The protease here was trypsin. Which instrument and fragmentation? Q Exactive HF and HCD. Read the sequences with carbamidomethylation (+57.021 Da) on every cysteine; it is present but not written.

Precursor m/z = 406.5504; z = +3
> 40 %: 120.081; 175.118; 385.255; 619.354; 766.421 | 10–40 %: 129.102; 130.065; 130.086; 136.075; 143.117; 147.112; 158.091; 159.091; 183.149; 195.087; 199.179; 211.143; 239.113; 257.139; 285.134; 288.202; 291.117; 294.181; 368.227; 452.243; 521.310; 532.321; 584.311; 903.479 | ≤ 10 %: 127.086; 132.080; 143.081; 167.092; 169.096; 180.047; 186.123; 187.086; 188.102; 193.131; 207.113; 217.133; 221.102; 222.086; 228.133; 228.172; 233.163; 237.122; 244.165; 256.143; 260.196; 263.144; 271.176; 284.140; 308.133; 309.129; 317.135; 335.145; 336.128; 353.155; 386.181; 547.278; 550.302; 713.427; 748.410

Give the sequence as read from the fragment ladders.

Converting the precursor at m/z 406.5504 (3+) to neutral mass gives 1216.629 Da.

y series, read from the C-terminus, starting from water plus a proton (19.018):
y1 175.118: +156.100 = R
y2 288.202: +113.084 = L/I
y3 385.255: +97.053 = P
y4 532.321: +147.066 = F
y5 619.354: +87.033 = S
y6 766.421: +147.067 = F
y7 903.479: +137.058 = H
MH+ minus the last y ion: 314.16 = a gap (could be K + W, or Q + W, in either order)

That gives <gap 314.16>HFSFPLR; these steps do not settle the rest. L = Leu or Ile.

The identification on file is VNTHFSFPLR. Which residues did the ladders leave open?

The gap of 314.16 is VNT, calculated 314.159.
Calculated mass 1216.635 Da; observed 1216.629 Da.

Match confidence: 99%
Explained peaks:
  120.081 imm F
  158.091 y1-17
  175.118 y1
  183.149 internal PL-28
  186.123 a2
  193.131 y3(2+)
  211.143 internal PL
  221.102 internal TH-18
  239.113 internal TH
  257.139 internal HF-28
  271.176 y2-17
  285.134 internal HF
  288.202 y2
  335.145 internal NTH-18
  353.155 internal NTH
  368.227 y3-17
  385.255 y3
  386.181 internal THF
  452.243 y7(2+)
  532.321 y4
  619.354 y5
  748.410 y6-18
  766.421 y6
  903.479 y7